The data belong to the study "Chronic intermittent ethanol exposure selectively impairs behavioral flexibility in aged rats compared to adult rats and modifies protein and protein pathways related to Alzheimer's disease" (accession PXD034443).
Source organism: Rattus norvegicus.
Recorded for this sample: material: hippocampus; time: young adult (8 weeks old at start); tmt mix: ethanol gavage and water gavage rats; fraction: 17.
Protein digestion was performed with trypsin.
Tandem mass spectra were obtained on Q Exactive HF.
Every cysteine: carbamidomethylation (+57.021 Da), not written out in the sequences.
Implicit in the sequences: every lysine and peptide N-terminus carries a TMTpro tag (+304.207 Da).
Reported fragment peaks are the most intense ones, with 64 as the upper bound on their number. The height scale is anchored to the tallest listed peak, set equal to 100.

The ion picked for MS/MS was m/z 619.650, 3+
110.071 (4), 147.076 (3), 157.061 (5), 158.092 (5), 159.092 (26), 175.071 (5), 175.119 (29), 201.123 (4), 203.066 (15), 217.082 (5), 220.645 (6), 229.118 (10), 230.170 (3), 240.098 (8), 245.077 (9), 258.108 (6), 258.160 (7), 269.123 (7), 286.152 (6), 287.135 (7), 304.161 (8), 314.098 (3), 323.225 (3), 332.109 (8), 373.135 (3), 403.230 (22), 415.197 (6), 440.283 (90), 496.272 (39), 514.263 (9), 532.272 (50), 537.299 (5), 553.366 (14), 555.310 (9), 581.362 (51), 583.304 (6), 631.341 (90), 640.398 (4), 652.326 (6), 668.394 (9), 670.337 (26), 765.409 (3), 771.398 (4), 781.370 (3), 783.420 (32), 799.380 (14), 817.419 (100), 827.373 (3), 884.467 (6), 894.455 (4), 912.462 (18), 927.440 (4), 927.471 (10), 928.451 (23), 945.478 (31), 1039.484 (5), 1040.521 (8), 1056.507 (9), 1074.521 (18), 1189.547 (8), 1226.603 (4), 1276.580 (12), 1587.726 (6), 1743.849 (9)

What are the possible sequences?
LYSDEQWVEVER
How sure: secure

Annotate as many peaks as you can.
| m/z | ion |
|---|---|
| 158.09 | y1-NH3 |
| 159.09 | immonium W |
| 175.07 | int SD-CO |
| 175.12 | y1 |
| 201.12 | int VE-CO |
| 203.07 | int SD |
| 217.08 | int DE-CO |
| 229.12 | int VE |
| 240.10 | int EQ-H2O |
| 245.08 | int DE |
| 258.11 | int EQ |
| 286.15 | y2-H2O |
| 287.14 | y2-NH3 |
| 304.16 | y2 |
| 314.10 | int SDE-H2O |
| 332.11 | int SDE |
| 373.14 | int DEQ |
| 403.23 | y3 |
| 415.20 | int WVE |
| 514.26 | y4-H2O |
| 532.27 | y4 |
| 553.37 | a2 |
| 581.36 | b2 |
| 631.34 | y5 |
| 640.40 | a3 |
| 668.39 | b3 |
| 765.41 | b4-H2O |
| 783.42 | b4 |
| 817.42 | y6 |
| 884.47 | a5 |
| 894.46 | b5-H2O |
| 912.46 | b5 |
| 927.47 | y7-H2O |
| 928.45 | y7-NH3 |
| 945.48 | y7 |
| 1040.52 | b6 |
| 1056.51 | y8-H2O |
| 1074.52 | y8 |
| 1189.55 | y9 |
| 1226.60 | b7 |
| 1276.58 | y10 |

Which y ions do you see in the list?
y1, y2, y3, y4, y5, y6, y7, y8, y9 and y10.

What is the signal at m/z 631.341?
That peak, m/z 631.341, is y5: the last 5 residues (VEVER), charge 1+.

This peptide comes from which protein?
Copine-6 (Cpne6, A6KH05), residues 48 to 59.

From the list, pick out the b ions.
b2, b3, b4, b5, b6 and b7.